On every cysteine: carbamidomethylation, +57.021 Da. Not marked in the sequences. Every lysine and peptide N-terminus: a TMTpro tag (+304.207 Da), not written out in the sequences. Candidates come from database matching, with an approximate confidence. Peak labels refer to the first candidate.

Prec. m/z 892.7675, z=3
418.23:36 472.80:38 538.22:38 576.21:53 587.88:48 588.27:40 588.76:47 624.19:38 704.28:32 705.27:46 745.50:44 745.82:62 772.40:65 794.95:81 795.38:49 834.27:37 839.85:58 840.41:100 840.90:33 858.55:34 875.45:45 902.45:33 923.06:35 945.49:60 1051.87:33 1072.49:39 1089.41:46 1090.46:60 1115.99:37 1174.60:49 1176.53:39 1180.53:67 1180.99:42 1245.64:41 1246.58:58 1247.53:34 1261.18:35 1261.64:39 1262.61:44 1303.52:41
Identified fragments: 576.21 is y5 | 704.28 is y6 +Q | 1089.41 is y9 +QQE | 418.23 is b1 +L | 745.50 is b4 +PDD | 1174.60 is b8 | 858.55 is b14(2+) | 1245.64 is y11 or b9
Shortlist:
1. LPDDAQMVAEGGVQQEQQEGSR (0.90)
Calculated mass: 2675.2782 Da
Error: +0.9 ppm
Backbone bonds with an ion: 7 of 21
Protein: DUF3710 domain-containing protein (KY5_5998, A0A291QHM4)
Protein positions: 218-239
Taxon: Streptomyces formicae
Order not shown by the fragments: P2-D4, A5-V8, A9-V13, Q15-E16, Q18-R22

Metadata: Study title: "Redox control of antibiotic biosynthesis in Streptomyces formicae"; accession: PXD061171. Species: Streptomyces formicae. Sample details: material: whole-cell biomass; medium: SFM agar; time: 5 days growth. For digestion, trypsin was used. Fragment spectra were generated by CID and measured on Orbitrap Eclipse. Fragments were measured at unit resolution, so match them within 0.5 m/z.